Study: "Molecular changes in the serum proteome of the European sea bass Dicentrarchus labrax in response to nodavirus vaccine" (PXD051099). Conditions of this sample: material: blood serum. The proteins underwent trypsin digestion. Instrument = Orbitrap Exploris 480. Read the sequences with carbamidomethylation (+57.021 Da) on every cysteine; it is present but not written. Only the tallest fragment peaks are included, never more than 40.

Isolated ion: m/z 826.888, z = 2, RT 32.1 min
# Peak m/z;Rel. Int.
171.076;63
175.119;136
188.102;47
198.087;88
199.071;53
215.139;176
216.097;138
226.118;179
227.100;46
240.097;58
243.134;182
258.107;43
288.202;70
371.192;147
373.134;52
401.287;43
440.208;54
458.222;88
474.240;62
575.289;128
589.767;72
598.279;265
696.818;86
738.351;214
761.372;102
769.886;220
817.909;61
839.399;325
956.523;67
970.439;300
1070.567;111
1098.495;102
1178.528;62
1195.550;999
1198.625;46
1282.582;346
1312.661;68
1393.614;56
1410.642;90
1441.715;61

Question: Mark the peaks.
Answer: 175.119 y_1 | 474.240 y_4 | 575.289 y_5 | 738.351 y_6 | 839.399 y_7 | 970.439 y_8 | 1098.495 y_9 | 1195.550 y_10 | 598.279 y_10^2+ | 1282.582 y_11 | 1410.642 y_12 | 243.134 b_2 | 371.192 b_3 | 458.222 b_4 | 1178.528 y_10-17 | 589.767 y_10-17^2+ | 1393.614 y_12-17 | 696.818 y_12-18^2+ | 440.208 b_4-18 | 215.139 a_2 | 188.102 int(QS-28) | 198.087 int(QS-18) | 216.097 int(QS) | 226.118 int(PQ) | 240.097 int(EQ-18) | 258.107 int(EQ)

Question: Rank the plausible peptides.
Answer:
  LEQSPQMTYTNANR [99%]

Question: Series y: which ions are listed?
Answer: y1, y4, y5, y6, y7, y8, y9, y10, y11 and y12.

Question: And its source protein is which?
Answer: Complement component c3b, tandem duplicate 1 (LOC127354096, A0A8C4GSL5), residues 833 to 846.

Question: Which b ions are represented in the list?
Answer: b2, b3 and b4.